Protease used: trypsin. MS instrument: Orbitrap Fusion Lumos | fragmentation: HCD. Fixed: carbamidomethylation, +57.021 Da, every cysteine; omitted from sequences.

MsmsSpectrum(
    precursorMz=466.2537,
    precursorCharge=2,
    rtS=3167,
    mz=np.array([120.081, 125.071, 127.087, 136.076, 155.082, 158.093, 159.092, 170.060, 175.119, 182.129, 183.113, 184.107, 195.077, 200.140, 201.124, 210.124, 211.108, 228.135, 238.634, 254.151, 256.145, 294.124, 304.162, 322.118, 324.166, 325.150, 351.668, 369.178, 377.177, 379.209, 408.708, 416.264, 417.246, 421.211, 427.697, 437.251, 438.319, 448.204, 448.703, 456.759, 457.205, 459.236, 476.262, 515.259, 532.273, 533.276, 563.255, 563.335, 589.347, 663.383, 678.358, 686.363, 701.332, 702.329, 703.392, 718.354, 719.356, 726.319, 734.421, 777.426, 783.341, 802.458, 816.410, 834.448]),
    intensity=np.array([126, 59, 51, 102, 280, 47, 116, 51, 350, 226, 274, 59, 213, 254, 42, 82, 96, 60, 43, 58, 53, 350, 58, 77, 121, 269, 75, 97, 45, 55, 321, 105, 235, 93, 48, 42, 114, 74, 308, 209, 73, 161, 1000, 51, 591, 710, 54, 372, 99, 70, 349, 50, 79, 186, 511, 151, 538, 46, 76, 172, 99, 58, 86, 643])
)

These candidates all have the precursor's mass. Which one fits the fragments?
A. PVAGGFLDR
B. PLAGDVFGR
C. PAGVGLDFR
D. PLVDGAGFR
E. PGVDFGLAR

Best fit: E
Matched b and y ions stand at 3 for A, 3 for B, 3 for C, 3 for D and 9 for E.

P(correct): 99%
Explained peaks:
175.119	y1
416.264	y4
563.335	y5
678.358	y6
777.426	y7
834.448	y8
155.082	b2
254.151	b3
369.178	b4
158.093	y1-NH3
127.087	a2
120.081	imm. F